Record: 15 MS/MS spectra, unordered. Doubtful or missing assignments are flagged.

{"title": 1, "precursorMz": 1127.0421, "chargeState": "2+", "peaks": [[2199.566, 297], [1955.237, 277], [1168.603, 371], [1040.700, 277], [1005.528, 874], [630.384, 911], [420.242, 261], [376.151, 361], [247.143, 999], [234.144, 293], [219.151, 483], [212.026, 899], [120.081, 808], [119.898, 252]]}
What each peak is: 120.081: imm. F; 219.151: a2; 234.144: y2; 247.143: b2; 376.151: int. PYD; 420.242: y4; 630.384: y6; 1005.528: y9; 1168.603: y10
Peptide: VFINDFDSFYPYDPISVSK (good)
Molecular formula: C108H149N21O32
Intensity explained: 73%
Protein: Iron(3+)-hydroxamate-binding protein YxeB (yxeB, P54941)

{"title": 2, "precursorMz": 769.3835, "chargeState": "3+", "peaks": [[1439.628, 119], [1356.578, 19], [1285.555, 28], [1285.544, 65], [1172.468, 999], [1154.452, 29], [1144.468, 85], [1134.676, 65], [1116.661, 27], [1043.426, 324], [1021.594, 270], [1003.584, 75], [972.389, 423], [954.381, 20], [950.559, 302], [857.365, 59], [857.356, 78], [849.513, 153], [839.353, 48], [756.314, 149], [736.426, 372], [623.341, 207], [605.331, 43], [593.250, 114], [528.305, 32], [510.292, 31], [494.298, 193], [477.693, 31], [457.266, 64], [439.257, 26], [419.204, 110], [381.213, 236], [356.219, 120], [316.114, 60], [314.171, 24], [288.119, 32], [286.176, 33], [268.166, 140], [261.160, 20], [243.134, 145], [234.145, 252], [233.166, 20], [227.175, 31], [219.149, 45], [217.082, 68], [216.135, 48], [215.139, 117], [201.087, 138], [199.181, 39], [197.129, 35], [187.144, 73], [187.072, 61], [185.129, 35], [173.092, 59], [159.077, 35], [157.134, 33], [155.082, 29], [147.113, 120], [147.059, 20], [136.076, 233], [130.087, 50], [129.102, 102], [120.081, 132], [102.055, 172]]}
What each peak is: 102.055: imm. E; 120.081: imm. F; 129.102: y1-18; 130.087: y1-17; 136.076: imm. Y; 147.113: y1; 155.082: int. AT-18; 157.134: int. LA-28; 159.077: int. DA-28; 173.092: int. AT; 185.129: int. LA; 187.072: int. DA; 187.144: int. TL-28; 197.129: int. TL-18; 199.181: int. LI-28; 201.087: int. AE; 215.139: int. TL; 216.135: y2-18; 217.082: int. TD; 227.175: int. LI; 233.166: int. LF-28; 234.145: y2; 243.134: int. EL; 261.160: int. LF; 268.166: int. LAT-18; 286.176: int. LAT; 288.119: int. TDA; 314.171: int. AEL; 316.114: int. DAE; 356.219: int. LIE; 381.213: y3; 419.204: b3; 457.266: int. TLIE; 477.693: b7-18^2+; 494.298: y4; 593.250: b4; 605.331: y5-18; 623.341: y5; 736.426: y6; 756.314: b5; 839.353: b6-18; 849.513: y7; 857.365: b6; 950.559: y8; 954.381: b7-18; 972.389: b7; 1003.584: y9-18; 1021.594: y9; 1043.426: b8; 1116.661: y10-18; 1134.676: y10; 1144.468: a9; 1154.452: b9-18; 1172.468: b9; 1285.555: b10; 1439.628: b12-18
Peptide: RFDC[+71.0371]YTDAELATLIELFSK (good)
Protein: Uncharacterized HTH-type transcriptional regulator YpoP (ypoP, P54182)

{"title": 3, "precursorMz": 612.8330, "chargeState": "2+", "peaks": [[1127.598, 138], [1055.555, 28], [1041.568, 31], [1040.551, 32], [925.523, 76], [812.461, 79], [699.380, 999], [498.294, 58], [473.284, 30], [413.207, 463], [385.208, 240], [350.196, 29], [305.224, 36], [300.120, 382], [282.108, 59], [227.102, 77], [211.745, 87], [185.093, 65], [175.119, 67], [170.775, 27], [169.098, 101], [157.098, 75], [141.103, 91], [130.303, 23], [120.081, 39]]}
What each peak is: 157.098: a2; 175.119: y1; 185.093: b2; 227.102: int. PE; 282.108: b3-18; 300.120: b3; 350.196: y6^2+; 385.208: a4; 413.207: b4; 473.284: y4; 699.380: y6; 812.461: y7; 1127.598: y10
Peptide: PSDLIPELQGR (good)
Molecular formula: C53H89N15O18
Intensity explained: 81%

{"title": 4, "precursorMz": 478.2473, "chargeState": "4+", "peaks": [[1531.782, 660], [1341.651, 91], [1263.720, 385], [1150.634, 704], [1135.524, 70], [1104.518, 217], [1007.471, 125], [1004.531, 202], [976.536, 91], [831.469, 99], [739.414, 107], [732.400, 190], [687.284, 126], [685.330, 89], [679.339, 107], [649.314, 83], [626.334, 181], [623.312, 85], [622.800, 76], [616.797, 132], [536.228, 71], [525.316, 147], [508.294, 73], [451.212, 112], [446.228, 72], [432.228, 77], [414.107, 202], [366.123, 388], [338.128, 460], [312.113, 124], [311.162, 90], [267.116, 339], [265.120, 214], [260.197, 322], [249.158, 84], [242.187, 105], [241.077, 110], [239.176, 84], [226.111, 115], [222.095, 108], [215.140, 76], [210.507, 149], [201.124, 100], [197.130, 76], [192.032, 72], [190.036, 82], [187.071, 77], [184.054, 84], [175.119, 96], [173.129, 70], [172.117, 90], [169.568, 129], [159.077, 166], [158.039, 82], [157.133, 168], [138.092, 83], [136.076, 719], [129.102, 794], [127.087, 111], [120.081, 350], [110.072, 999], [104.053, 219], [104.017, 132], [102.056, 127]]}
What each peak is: 102.056: imm. E; 104.053: imm. M; 129.102: y1-18; 136.076: imm. Y; 267.116: a2; 732.400: y6; 831.469: y7
Peptide: MYEGLEDLKVDTVNRK (tentative)

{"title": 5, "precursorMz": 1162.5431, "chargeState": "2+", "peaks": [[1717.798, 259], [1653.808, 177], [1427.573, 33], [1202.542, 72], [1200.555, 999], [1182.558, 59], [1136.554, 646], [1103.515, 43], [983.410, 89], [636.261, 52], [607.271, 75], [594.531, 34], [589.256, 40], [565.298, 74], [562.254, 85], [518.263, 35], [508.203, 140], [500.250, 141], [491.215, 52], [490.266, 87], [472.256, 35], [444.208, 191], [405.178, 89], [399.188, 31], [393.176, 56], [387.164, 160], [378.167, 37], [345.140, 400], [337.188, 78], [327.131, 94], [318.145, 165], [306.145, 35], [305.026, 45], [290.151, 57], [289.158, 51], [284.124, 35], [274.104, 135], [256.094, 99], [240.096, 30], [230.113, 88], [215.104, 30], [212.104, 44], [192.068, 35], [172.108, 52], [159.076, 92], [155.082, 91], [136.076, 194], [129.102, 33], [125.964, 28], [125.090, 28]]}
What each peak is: 129.102: y1-18; 136.076: imm. Y; 212.104: int. SAA-18; 215.104: b2; 230.113: int. SAA; 256.094: int. DSA-18; 274.104: int. DSA; 284.124: b3-18; 306.145: int. AAY; 318.145: int. YPG; 345.140: int. DSAA; 393.176: int. SAAY; 405.178: int. PGYS; 444.208: b5; 518.263: int. PGYSI; 565.298: y5; 589.256: b6-18; 607.271: b6; 636.261: int. PPYYD; 1103.515: y9; 1136.554: y10-64; 1182.558: y10-18; 1200.555: y10; 1653.808: y15-64; 1717.798: y15
Peptide: VDSAAYPGYSIPPYYDSM[Oxidation]IAK (good)
Molecular formula: C107H154N22O34S
Intensity explained: 71%
Protein: Biotin carboxylase 1 (accC1, P49787)

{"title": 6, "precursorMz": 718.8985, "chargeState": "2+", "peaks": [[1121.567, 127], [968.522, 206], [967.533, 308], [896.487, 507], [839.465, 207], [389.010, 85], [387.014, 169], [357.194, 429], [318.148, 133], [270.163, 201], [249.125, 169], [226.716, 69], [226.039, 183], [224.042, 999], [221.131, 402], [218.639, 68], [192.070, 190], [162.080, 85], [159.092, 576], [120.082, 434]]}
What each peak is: 159.092: imm. W; 357.194: b3; 839.465: y7; 896.487: y8; 967.533: y9
Peptide: IGWLAGPEPVIER (good)
Molecular formula: C67H105N17O18
Intensity explained: 37%
Protein: Uncharacterized HTH-type transcriptional regulator YisV (yisV, Q796Q6)

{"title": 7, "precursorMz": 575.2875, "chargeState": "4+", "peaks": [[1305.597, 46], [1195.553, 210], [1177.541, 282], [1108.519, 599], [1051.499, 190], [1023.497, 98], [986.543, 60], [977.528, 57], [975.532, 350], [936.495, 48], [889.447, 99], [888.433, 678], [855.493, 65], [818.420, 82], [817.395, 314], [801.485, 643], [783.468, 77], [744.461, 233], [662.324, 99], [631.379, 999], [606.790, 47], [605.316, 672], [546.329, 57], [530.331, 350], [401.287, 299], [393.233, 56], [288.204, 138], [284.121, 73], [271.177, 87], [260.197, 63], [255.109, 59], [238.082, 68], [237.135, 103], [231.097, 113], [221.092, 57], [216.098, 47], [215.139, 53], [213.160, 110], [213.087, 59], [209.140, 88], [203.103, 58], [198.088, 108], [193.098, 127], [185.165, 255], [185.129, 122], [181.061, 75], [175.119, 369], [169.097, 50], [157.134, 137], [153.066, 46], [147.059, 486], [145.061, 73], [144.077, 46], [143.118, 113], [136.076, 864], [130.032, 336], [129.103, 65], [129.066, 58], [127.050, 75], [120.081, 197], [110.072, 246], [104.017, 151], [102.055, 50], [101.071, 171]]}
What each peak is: 101.071: imm. Q; 102.055: imm. E; 110.072: imm. H; 127.050: int. GS-18; 136.076: imm. Y; 145.061: int. GS; 175.119: y1; 193.098: int. YG-28; 198.088: int. SQ-18; 203.103: int. TE-28; 209.140: a2; 213.087: int. PD; 215.139: int. LT; 216.098: int. SQ; 221.092: int. YG; 231.097: int. TE; 237.135: b2; 271.177: y2-17; 288.204: y2; 393.233: b3; 401.287: y3; 530.331: y4; 605.316: b5; 631.379: y5; 744.461: y6; 783.468: y7-18; 801.485: y7; 817.395: b7; 888.433: b8; 975.532: y8; 1023.497: a9; 1051.499: b9; 1108.519: b10; 1177.541: b11-18; 1195.553: b11; 1305.597: b12-18
Peptide: HVRPDPDAYGSQC[+71.0371]GLTEILR (good)
Protein: Bifunctional oligoribonuclease and PAP phosphatase NrnA (nrnA, O34600)

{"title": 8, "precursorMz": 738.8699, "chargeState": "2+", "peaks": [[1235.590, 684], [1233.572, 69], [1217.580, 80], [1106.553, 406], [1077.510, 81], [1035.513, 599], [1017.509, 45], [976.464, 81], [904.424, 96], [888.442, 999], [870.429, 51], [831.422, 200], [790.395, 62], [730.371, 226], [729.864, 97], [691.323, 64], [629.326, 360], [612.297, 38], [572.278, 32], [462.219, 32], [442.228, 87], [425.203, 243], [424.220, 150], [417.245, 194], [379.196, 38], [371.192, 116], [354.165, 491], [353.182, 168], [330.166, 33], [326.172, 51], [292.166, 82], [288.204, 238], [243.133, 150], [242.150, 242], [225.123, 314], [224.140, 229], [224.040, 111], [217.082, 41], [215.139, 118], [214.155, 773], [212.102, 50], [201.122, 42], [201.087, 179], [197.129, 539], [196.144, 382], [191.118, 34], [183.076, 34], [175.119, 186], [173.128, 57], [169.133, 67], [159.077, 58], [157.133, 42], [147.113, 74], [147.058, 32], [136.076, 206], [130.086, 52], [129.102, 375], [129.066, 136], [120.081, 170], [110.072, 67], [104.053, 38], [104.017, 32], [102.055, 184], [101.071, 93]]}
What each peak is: 101.071: a1; 102.055: imm. E; 120.081: imm. F; 159.077: int. GT; 175.119: y1; 183.076: int. EA-18; 201.087: int. EA; 214.155: a2; 215.139: int. IE-28; 224.140: b2-18; 225.123: b2-17; 242.150: b2; 243.133: int. IE; 288.204: y2; 353.182: b3-18; 354.165: b3-17; 371.192: b3; 417.245: y3; 424.220: b4-18; 425.203: b4-17; 442.228: b4; 572.278: b5-17; 612.297: y5-17; 629.326: y5; 729.864: prec-18^2+; 730.371: y6; 831.422: y7; 870.429: y8-18; 888.442: y8; 1017.509: y9-18; 1035.513: y9; 1106.553: y10; 1217.580: y11-18; 1235.590: y11
Peptide: QIEAFGTTPDELR (firm)
Molecular formula: C64H101N17O23
Intensity explained: 73%
Protein: Uncharacterized protein YxjG (yxjG, P42318)

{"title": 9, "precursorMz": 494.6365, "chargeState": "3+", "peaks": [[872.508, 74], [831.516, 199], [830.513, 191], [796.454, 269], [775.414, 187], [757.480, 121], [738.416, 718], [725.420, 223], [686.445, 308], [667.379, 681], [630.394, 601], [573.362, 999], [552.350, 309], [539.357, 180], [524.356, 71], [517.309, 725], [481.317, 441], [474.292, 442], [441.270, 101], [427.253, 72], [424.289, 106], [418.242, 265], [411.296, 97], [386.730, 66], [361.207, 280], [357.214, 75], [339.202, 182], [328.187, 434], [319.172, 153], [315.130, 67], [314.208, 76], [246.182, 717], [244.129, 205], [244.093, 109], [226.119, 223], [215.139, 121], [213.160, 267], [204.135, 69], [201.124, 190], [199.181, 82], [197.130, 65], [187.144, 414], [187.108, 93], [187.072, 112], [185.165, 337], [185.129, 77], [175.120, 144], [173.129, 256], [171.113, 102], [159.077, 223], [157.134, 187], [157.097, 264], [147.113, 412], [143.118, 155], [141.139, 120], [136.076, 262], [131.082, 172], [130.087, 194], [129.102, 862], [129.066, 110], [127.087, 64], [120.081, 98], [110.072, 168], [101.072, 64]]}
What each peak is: 129.102: y1-18; 130.087: y1-17; 143.118: a2; 147.113: y1; 171.113: b2; 573.362: y5; 686.445: y6; 725.420: b7; 757.480: y7; 796.454: b8
Peptide: GLITPDKALLAIEK (good)
Molecular formula: C68H120N16O20
Intensity explained: 23%
Protein: Mersacidin decarboxylase (SC09_Contig28orf00135, A0A0D1KMF7)

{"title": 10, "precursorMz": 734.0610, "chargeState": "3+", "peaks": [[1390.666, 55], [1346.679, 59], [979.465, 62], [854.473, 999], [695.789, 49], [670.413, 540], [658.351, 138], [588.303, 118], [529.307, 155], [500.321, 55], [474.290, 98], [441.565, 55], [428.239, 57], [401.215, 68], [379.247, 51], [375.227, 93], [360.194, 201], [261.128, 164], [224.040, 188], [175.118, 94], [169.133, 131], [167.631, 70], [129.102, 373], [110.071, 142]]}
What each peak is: 110.071: imm. H; 175.118: y1; 379.247: b3; 401.215: y3; 529.307: y4; 658.351: y5; 854.473: y7; 1346.679: b13
Peptide: KIHINMHGSSGALPVEKPER (good)
Molecular formula: C95H158N30O28S
Intensity explained: 42%
Protein: Sucrose-6-phosphate hydrolase (sacA, P07819)

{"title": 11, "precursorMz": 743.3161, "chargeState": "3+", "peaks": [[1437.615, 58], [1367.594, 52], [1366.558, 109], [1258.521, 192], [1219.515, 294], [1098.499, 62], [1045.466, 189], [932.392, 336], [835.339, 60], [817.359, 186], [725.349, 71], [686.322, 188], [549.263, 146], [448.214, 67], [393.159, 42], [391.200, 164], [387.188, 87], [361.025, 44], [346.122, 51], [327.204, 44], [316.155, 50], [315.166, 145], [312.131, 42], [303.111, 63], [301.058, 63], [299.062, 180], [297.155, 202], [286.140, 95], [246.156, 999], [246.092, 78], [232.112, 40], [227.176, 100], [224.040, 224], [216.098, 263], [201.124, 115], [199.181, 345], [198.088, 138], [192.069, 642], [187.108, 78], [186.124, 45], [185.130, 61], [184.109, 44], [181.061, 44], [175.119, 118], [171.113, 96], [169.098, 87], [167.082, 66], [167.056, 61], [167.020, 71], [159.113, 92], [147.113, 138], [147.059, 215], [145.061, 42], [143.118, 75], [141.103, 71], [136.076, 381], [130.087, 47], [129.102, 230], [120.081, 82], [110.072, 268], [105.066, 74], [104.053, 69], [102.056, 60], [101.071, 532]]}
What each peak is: 101.071: imm. Q; 104.053: imm. M; 110.072: imm. H; 120.081: imm. F; 159.113: a2; 169.098: b2-18; 175.119: y1; 187.108: b2; 216.098: y4-17^2+; 246.092: int. MN; 246.156: y2; 297.155: b3-18; 303.111: int. MNG; 315.166: b3; 393.159: int. C[+71.0371]AF; 448.214: y4; 549.263: y5; 686.322: y6; 817.359: y7; 932.392: y8; 1045.466: y9; 1219.515: y10; 1437.615: y12
Peptide: VSQMNGC[+71.0371]AFC[+71.0371]IDMHTSDAR (good)
Protein: Uncharacterized protein YdfG (ydfG, P96684)

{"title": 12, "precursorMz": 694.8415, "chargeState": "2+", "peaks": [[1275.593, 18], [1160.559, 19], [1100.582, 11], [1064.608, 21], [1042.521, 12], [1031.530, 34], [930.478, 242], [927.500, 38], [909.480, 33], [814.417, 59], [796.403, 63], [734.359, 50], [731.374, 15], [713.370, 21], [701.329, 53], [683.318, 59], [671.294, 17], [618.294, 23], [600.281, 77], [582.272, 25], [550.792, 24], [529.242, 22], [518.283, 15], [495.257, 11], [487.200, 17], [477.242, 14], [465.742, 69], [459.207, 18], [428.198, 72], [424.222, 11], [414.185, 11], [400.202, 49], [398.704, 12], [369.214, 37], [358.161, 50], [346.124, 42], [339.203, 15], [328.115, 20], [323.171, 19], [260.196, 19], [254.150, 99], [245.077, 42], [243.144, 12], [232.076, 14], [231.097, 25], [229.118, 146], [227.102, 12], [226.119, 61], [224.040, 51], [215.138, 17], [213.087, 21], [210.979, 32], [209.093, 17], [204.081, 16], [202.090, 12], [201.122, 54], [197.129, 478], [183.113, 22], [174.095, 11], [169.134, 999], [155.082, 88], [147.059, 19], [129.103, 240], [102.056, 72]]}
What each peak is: 102.056: imm. E; 129.103: y1-18; 201.122: a2; 229.118: b2; 260.196: y2; 358.161: b3; 459.207: b4; 465.742: y8^2+; 518.283: y4; 734.359: y6; 930.478: y8; 1031.530: y9; 1160.559: y10; 1275.593: y11
Peptide: LDETPVSEEELK (firm)
Molecular formula: C59H97N13O25
Intensity explained: 26%
Protein: D-alanine aminotransferase (dat, O07597)

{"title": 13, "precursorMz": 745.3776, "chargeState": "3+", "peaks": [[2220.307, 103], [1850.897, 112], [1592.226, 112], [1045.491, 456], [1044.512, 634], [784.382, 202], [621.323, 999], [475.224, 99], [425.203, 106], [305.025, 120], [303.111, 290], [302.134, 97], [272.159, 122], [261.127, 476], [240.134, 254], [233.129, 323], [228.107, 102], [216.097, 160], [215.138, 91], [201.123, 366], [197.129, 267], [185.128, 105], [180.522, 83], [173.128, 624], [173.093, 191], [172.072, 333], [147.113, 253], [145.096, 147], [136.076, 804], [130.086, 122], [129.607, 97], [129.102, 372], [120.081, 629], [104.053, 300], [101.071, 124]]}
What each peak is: 104.053: imm. M; 120.081: imm. F; 129.102: y1-18; 130.086: y1-17; 136.076: imm. Y; 147.113: y1; 172.072: b2; 173.128: int. SI-28; 185.128: int. IA; 197.129: int. VP; 201.123: int. SI; 272.159: int. SIA; 303.111: b3; 425.203: y3; 621.323: y5; 784.382: y6; 1044.512: y8
Peptide: NGMSIAFLGVTVPYYPVYDK (good)
Molecular formula: C106H156N22O29S
Intensity explained: 67%
Protein: Uncharacterized metallophosphoesterase YunD (yunD, O32133)

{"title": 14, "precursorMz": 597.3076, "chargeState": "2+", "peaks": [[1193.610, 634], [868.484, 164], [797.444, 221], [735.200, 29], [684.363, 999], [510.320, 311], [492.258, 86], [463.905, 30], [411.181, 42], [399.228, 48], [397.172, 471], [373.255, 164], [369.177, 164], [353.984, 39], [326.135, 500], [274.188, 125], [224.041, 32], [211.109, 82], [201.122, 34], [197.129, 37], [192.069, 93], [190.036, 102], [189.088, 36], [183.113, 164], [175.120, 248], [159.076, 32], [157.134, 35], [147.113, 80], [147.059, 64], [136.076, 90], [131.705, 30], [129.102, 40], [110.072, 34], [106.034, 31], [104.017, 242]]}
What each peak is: 110.072: imm. H; 175.120: y1; 183.113: a2; 211.109: b2; 274.188: y2; 326.135: b3; 369.177: a4; 373.255: y3; 397.172: b4; 399.228: y6^2+; 411.181: b7^2+; 492.258: y8^2+; 510.320: y4; 684.363: y5; 797.444: y6; 868.484: y7; 1193.610: prec
Peptide: [-17.0265]-QVDAIC[+71.0371]HVVR (good)
Protein: Ribosome-binding ATPase YchF (ychF, P37518)

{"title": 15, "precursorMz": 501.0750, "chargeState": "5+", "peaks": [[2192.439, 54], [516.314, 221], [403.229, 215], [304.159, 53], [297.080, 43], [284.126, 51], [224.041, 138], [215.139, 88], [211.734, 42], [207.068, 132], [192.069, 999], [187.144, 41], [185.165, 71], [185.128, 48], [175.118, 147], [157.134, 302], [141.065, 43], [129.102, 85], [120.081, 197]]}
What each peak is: 157.134: a2; 175.118: y1; 185.128: b2; 304.159: y2; 403.229: y3; 516.314: y4
Peptide: ALEEPIRQIAHNAGLEGSVIVER (tentative)

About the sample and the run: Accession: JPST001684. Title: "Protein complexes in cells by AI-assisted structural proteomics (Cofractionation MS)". The sample was prepared from Bacillus subtilis subsp. subtilis str. 168. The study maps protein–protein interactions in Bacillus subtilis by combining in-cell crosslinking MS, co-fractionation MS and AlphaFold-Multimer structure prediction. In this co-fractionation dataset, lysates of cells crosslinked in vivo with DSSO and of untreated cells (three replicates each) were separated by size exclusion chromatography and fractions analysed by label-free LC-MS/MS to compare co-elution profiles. Cleavage enzyme: trypsin. The peptides were measured on Q Exactive.